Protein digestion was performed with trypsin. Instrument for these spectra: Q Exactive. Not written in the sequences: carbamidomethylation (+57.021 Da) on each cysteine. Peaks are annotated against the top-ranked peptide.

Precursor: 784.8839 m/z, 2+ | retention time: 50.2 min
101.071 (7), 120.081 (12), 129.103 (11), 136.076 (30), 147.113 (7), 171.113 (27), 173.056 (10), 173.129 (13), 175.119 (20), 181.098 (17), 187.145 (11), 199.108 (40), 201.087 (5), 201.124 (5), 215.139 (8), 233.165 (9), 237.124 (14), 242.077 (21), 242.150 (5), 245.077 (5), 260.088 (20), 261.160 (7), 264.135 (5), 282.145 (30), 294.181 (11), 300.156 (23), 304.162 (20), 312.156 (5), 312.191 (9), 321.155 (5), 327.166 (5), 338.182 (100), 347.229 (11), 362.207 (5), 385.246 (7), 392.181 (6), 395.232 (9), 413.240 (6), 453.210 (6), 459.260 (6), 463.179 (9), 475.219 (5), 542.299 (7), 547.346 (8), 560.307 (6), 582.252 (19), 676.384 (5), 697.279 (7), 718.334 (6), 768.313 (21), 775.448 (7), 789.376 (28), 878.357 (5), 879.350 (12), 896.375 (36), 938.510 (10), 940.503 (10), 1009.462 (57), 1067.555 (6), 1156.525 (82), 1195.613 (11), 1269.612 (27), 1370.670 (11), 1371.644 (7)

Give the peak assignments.
175.119 [y1 +R] | 338.182 [y2 +Y] | 453.210 [y3 +D] | 582.252 [y4 +E] | 697.279 [y5 +D] | 768.313 [y6 +A] | 896.375 [y7 +Q] | 1009.462 [y8 +I] | 1156.525 [y9 +F] | 1269.612 [y10 +L] | 1370.670 [y11 +T] | 199.108 [b2 +TP] | 300.156 [b3 +T] | 413.240 [b4 +L] | 560.307 [b5 +F] | 321.155 [y2-NH3] | 878.357 [y7-H2O] | 879.350 [y7-NH3] | 181.098 [b2-H2O] | 282.145 [b3-H2O] | 395.232 [b4-H2O] | 542.299 [b5-H2O] | 171.113 [a2] | 385.246 [a4] | 187.145 [internal TL-CO] | 215.139 [internal TL] | 233.165 [internal LF-CO] | 242.150 [internal IQ] | 245.077 [internal DE] | 261.160 [internal LF] | 294.181 [internal PTL-H2O] | 312.191 [internal PTL] | 362.207 [internal TLF] | 459.260 [internal PTLF] | 101.071 [immonium Q] | 120.081 [immonium F] | 136.076 [immonium Y]

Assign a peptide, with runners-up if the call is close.
TPTLFIQADEDYR
Est. probability: 99%

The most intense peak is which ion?
The peak at m/z 338.182 belongs to y2, i.e. the last 2 residues (YR), charge 1+.

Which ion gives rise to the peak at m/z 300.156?
The peak at m/z 300.156 is b3: the first 3 residues (TPT), charge 1+.

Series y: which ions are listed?
y1, y2, y3, y4, y5, y6, y7, y8, y9, y10 and y11.